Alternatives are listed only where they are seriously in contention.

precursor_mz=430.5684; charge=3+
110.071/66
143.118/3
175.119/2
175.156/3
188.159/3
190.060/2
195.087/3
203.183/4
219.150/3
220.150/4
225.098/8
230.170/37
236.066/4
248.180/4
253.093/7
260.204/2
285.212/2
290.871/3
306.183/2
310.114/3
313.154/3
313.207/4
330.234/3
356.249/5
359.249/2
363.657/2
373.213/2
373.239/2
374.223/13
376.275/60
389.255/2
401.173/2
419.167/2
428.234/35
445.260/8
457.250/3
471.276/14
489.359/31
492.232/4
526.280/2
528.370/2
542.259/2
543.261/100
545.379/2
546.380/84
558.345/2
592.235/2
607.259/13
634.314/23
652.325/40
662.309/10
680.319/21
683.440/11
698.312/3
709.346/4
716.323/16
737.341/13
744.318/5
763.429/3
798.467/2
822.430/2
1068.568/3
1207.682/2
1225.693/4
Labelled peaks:
ion	m/z
y1 +K[TMT6plex]	376.275
y2 +L	489.359
y3 +G	546.380
y4 +H	683.440
y5 +D	798.467
y6(2+) +D	457.250
b2 +[TMT6plex]-M[Oxidation]D	492.232
b3 +D	607.259
b4 +H	744.318
b5(2+) +G	401.173
y1-17	359.249
y3-18	528.370
b2-64	428.234
b3-64	543.261
b4-64	680.319
b4-18(2+)	363.657
b5-64	737.341
a4	716.323
int. DHG	310.114
immonium H	110.071
cleaved tag	230.170
Top hit: [TMT6plex]-M[Oxidation]DDHGLK[TMT6plex]
ID confidence: confident
Chemical formula: C49[13C]8H94N12[15N]2O17S
Monoisotopic mass: 1288.6851 Da
Precursor mass error: -1.4 ppm
Explained intensity: 70%
Backbone bonds with an ion: 6 of 6
Species: Mus musculus
Neutral mass: 1288.683 Da
Order not shown by the fragments: none

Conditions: The sample was taken from Mus musculus. Ex vivo enhanced RNA interactome capture (eRIC) was used to define the RNA-bound proteomes of mouse brain, kidney and liver, comparing UV-crosslinked organ cryosections with non-crosslinked controls and with the total proteome input. Experimental condition: strain: C57BL/6J; genotype: wild type. Peptides were produced with trypsin as the protease. Spectra from Orbitrap Fusion Lumos.